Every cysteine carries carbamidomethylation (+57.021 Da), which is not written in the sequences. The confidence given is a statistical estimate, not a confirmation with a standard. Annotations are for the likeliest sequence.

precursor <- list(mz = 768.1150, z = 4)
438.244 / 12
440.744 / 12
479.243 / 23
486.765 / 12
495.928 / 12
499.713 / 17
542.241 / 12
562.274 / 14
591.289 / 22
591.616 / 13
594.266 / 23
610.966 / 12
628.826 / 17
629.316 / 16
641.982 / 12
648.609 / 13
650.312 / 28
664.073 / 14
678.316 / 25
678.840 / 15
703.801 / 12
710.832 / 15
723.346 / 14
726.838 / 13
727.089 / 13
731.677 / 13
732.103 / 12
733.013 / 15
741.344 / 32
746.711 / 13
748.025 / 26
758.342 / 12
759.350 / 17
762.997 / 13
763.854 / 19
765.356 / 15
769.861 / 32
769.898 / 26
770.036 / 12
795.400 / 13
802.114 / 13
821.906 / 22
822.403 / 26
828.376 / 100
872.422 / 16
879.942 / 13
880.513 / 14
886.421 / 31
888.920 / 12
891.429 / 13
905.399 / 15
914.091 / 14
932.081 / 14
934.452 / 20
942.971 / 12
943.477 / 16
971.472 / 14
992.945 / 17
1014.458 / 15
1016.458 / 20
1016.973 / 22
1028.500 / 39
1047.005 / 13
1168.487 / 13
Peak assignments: y8 = 828.38 | b18++ = 1028.50 | y7 = 741.34 | b15++ = 886.42 | b11++ = 650.31 | b19+++ = 748.03 | b14++ isotope = 822.40 | y5 = 479.24 | y6 = 594.27 | b14++ = 821.91 | b15+++ = 591.29 | b16-NH3++ = 934.45 | prec-NH3++++ = 763.85 | b16++ isotope = 943.48 | y9 = 1014.46 | y25++++ = 710.83 | b17++ = 971.47 | y11-NH3 = 1168.49 | b16++ = 942.97
Best candidate: TKVEEHENFKGTLEELGNWSFDGSSTK
Conf.: 0.90
Modified residues: none
Elemental formula: C134H201N35O48
Calculated mass: 3068.4363 Da
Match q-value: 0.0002

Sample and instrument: Taxon: Flavobacterium sp. F52. Conditions of this sample: strain: DSM2064 (UW101); material: whole cells; medium: minimal A medium with xyloglucan. Proteolytic enzyme: trypsin. Instrument = Orbitrap Fusion.